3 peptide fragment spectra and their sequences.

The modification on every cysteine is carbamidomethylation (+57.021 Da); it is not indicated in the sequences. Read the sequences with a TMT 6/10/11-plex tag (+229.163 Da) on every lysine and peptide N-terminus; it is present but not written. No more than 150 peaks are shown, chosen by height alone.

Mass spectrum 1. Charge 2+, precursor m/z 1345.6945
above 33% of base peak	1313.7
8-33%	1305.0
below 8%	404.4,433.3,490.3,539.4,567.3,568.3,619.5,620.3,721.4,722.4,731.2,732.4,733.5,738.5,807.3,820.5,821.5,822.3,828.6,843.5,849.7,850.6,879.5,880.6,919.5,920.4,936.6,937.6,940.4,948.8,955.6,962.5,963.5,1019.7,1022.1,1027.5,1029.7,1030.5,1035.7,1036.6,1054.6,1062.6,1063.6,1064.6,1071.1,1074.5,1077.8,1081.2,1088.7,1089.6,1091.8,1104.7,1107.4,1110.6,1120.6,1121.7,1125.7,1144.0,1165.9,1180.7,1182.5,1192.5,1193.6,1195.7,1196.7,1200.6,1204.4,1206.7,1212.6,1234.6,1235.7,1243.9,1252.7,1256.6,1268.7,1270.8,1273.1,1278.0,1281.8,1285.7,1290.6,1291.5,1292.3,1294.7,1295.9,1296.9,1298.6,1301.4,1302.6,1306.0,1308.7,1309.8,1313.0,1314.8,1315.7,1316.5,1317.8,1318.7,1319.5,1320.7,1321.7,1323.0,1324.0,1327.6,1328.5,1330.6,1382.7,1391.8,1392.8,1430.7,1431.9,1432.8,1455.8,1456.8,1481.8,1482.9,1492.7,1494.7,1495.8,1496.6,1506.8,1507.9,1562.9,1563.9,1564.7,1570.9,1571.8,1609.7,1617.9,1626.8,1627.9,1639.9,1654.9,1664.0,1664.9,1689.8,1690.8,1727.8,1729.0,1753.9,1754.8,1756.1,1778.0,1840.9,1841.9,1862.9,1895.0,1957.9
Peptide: SSYPGQITGNM(ox)ICVGFLEGGK isolated at M+1
Certainty: 0.85
Lower-ranked matches: none
Elemental formula: C112[13C]8H191N27[15N]2O36S2 | Protein match: Trypsin (P00761) | Taxon: Sus scrofa
Matched peaks: y7 936.6, y9 1195.7, y10 1308.7, b3 567.3, b7 962.5, b8 1063.6, b10 1234.6, b3 M+1 568.3, y7 M+1 937.6, b7 M+1 963.5, b8 M+1 1064.6, b10 M+1 1235.7, y10 M+1 1309.8

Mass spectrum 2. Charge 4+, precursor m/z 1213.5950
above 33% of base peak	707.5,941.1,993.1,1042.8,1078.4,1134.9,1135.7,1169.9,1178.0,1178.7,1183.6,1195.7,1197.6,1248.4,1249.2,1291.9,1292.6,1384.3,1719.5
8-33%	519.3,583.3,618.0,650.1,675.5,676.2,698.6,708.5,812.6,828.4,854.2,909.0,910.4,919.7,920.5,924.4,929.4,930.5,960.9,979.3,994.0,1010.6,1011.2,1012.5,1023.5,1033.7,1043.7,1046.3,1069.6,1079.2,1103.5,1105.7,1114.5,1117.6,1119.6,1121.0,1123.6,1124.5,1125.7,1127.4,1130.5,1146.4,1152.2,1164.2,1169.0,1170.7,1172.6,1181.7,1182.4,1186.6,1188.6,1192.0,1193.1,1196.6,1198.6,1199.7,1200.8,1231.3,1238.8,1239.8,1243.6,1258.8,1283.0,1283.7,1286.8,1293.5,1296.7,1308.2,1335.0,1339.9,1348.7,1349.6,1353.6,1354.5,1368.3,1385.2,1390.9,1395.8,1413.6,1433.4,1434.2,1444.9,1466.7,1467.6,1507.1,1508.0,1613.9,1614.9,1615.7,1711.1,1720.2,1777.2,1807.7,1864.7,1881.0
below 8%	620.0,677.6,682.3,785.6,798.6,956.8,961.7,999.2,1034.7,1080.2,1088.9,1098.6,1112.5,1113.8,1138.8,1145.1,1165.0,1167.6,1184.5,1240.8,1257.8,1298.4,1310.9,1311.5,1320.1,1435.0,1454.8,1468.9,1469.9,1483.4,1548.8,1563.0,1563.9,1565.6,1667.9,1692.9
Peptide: SSDCM(ox)KDDPITLFVALSPQGTAQGELFLDDGHTFNYQTR isolated at M+2
Certainty: 0.90
Lower-ranked matches: none
Elemental formula: C206[13C]8H328N52[15N]2O70S2 | Protein match: Neutral alpha-glucosidase AB (Ganab, Q8BHN3) | Taxon: Mus musculus
Matched peaks: y6 828.4, y7 929.4, y9 1123.6, y10 1238.8, y10 2+ 620.0, y11 1353.6, y11 2+ 677.6, y12 1466.7, y22 2+ 1248.4, y23 2+ 1291.9, y26 2+ 1433.4, y27 2+ 1507.1, b3 519.3, b6 1183.6, b7 2+ 650.1, b8 1413.6, b8 2+ 707.5, b10 2+ 812.6, b12 2+ 919.7, b13 2+ 993.1, b15 2+ 1078.4, b16 2+ 1134.9, b17 2+ 1178.0, y28 3+ or b14 2+ 1042.8, y13 or y29 2+ 1613.9, y7 M+1 930.5, y9 M+1 1124.5, b6 M+1 1184.5, y10 M+1 1239.8, y11 M+1 1354.5, y12 M+1 1467.6

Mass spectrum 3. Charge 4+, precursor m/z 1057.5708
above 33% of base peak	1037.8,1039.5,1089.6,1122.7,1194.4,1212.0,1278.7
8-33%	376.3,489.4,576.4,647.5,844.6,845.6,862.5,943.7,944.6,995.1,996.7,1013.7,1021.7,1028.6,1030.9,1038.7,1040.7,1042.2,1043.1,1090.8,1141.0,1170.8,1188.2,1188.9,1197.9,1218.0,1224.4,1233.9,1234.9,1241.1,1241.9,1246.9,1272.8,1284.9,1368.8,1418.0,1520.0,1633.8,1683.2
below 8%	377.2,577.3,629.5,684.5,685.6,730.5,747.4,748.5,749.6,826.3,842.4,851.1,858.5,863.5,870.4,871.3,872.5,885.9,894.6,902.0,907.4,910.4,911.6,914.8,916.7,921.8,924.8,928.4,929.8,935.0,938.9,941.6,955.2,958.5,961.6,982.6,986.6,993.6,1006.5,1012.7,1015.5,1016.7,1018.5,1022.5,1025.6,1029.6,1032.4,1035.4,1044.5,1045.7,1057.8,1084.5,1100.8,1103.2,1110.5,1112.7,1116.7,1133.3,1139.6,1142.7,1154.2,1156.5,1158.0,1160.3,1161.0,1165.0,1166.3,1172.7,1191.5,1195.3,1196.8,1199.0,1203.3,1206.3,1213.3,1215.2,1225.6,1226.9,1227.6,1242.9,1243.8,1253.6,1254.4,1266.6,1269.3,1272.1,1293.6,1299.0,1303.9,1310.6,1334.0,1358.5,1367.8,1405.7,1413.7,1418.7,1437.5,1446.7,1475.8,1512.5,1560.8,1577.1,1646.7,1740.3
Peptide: GLLGNPICSPEYWKPSTFGGDVGFNLVNTASLK isolated at M+1
Certainty: 0.90
Lower-ranked matches: GLLGN(deam)PICSPEYWKPSTFGGDVGFNLVNTASLK, probability 0.05
A deamidated peptide is hard to tell from a heavier isotope of the unmodified one.
Elemental formula: C185[13C]12H304N43[15N]3O54S | Protein match: Prostaglandin G/H synthase 1 (Ptgs1, P22437) | Taxon: Mus musculus
Matched peaks for the leading candidate: y1 376.3, y2 489.4, y3 576.4, y4 647.5, y5 748.5, y6 862.5, y7 961.6, y9 1188.9, y18 2+ 1028.6, b5 684.5, b7 894.6, b11 1367.8, b14 2+ 1037.8, b22 2+ 1418.0, b24 2+ 1520.0, b26 2+ 1633.8, b27 2+ 1683.2, y6-H2O 844.6, y7-H2O 943.7, y1 M+1 377.2, y3 M+1 577.3, y6 M+1 863.5

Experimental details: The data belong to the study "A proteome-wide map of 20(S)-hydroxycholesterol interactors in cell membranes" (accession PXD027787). Biological source: Mus musculus. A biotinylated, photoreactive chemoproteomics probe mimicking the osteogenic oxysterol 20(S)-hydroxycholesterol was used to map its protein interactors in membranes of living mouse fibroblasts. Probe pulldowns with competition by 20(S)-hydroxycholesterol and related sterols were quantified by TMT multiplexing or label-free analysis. Recorded for this sample: strain: NIH3T3; material: cell lysate; extract: biotinylated 20(S)-hydroxycholesterol probe pulldown; method: TMT6plex labelling, real-time search. Proteolysis: trypsin. The technique used to fragment the peptides was CID. The fragment scans are low resolution (about ±0.5 m/z).